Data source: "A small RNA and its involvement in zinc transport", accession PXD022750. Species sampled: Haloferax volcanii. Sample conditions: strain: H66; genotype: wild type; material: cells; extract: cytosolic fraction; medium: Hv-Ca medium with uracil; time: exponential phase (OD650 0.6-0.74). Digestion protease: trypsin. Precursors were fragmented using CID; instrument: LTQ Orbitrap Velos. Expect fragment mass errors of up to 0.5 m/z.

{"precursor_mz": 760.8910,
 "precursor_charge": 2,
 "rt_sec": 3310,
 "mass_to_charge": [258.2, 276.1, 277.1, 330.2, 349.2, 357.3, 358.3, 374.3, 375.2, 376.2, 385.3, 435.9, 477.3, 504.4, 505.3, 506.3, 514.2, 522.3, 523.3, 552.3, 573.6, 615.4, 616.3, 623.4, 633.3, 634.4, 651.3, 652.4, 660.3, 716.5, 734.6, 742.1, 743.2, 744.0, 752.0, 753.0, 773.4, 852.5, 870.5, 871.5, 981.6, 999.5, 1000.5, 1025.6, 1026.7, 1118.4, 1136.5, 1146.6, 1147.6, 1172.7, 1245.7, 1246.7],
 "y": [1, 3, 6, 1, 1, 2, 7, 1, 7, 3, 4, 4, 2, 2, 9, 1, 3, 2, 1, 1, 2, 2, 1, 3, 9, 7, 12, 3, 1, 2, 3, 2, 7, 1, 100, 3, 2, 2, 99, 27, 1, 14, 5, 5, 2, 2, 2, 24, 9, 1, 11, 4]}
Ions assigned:
- 385.3: y3+ +PLR
- 514.2: y4+ +E
- 615.4: y5+ +T
- 716.5: y6+ +T
- 870.5: y8+ +PG
- 435.9: y8++
- 999.5: y9+ +E
- 1146.6: y10+ +F
- 1245.7: y11+ +V
- 276.1: b2+ +QF
- 375.2: b3+ +V
- 522.3: b4+ +F
- 651.3: b5+ +E
- 1136.5: b10+
- 852.5: y8-H2O+
- 358.3: b3-NH3+
- 504.4: b4-H2O+
- 505.3: b4-NH3+
- 633.3: b5-H2O+
- 752.0: p-H2O++
- 506.3: b4-NH3+ isotope
- 616.3: y5+ isotope
- 652.4: b5+ isotope
- 871.5: y8+ isotope
- 1000.5: y9+ isotope
- 1147.6: y10+ isotope
- 1246.7: y11+ isotope
Assignment: QFVFEPGTTEPLR
Confidence: 0.99
Elemental formula: C70H105N17O21; Matched intensity: 86%; Cleavages seen: 8 of 12; Precursor neutral mass: 1519.767 Da